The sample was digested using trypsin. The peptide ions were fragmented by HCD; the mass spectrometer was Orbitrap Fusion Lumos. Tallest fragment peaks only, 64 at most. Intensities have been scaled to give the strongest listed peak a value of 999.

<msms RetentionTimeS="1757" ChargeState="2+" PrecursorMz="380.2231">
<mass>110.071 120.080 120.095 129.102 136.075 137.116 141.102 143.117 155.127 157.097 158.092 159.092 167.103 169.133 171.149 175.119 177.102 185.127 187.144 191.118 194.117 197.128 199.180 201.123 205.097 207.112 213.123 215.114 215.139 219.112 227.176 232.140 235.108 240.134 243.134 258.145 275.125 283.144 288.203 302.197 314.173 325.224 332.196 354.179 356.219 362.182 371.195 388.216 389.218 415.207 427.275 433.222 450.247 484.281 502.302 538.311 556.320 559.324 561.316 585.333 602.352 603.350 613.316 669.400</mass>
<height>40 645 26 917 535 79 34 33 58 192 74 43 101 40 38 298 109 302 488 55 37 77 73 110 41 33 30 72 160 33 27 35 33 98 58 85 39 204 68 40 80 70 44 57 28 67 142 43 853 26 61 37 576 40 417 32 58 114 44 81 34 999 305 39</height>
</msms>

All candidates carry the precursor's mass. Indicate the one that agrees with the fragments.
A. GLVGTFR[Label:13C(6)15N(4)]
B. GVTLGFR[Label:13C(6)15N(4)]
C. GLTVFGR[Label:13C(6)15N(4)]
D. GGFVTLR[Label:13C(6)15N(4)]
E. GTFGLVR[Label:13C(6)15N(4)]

B, i.e. GVTLGFR[Label:13C(6)15N(4)]. Matched b and y ions: 2 for A, 7 for B, 2 for C, 1 for D and 1 for E.

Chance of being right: 98%
Labelled peaks:
m/z 185.127: y1
m/z 332.196: y2
m/z 389.218: y3
m/z 502.302: y4
m/z 603.350: y5
m/z 157.097: b2
m/z 258.145: b3
m/z 585.333: y5-H2O
m/z 240.134: b3-H2O
m/z 129.102: a2
m/z 177.102: internal GF-CO
m/z 187.144: internal TL-CO
m/z 197.128: internal TL-H2O
m/z 201.123: internal VT
m/z 205.097: internal GF
m/z 215.139: internal TL
m/z 120.080: immonium F